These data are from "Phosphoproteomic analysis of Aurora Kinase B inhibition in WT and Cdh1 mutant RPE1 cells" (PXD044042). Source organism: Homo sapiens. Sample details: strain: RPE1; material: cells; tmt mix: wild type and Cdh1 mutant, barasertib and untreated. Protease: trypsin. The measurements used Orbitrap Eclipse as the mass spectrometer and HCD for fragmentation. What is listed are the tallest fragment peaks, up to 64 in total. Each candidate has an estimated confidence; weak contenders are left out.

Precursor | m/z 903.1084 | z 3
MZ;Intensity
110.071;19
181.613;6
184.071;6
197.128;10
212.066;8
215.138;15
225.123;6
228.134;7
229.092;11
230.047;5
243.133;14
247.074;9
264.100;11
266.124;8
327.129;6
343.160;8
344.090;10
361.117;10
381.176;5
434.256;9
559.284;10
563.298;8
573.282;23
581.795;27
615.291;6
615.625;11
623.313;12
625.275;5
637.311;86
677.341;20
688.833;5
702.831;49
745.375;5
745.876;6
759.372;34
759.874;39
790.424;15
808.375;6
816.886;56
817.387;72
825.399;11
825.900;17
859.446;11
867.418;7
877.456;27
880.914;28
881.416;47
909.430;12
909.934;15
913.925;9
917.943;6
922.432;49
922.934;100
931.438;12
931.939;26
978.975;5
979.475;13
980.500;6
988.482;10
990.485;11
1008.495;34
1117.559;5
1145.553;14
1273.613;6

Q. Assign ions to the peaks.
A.
264.100	y2
434.256	b1
563.298	b2
677.341	b3
790.424	b4
877.456	b5
1008.495	b6
1145.553	b7
573.282	b7^2
1273.613	b8
637.311	b8^2
702.831	b9^2
759.372	b10^2
816.886	b11^2
880.914	b12^2
931.438	b13^2
247.074	y2-17
361.117	y3-17
859.446	b5-18
990.485	b6-18
808.375	b11-17^2
922.432	b13-18^2
922.934	b13-17^2
978.975	b14-18^2
979.475	b14-17^2
980.500	a6
1117.559	a7
197.128	int. TL-18
215.138	int. TL
225.123	int. LE-18
228.134	int. NL
229.092	int. NN
243.133	int. LE
266.124	int. HQ
110.071	imm. H
759.874	b10^2 iso1
817.387	b11^2 iso1
881.416	b12^2 iso1
931.939	b13^2 iso1

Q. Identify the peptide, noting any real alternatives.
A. (+304.21)-EENLSMHQMLDQTLLELNNM, probability 99%

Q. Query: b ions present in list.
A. b1, b2, b3, b4, b5, b6, b7, b8, b9, b10, b11, b12 and b13.

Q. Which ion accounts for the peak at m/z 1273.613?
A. It is b8 at m/z 1273.613: the first 8 residues (EENLSMHQ), charge 1+.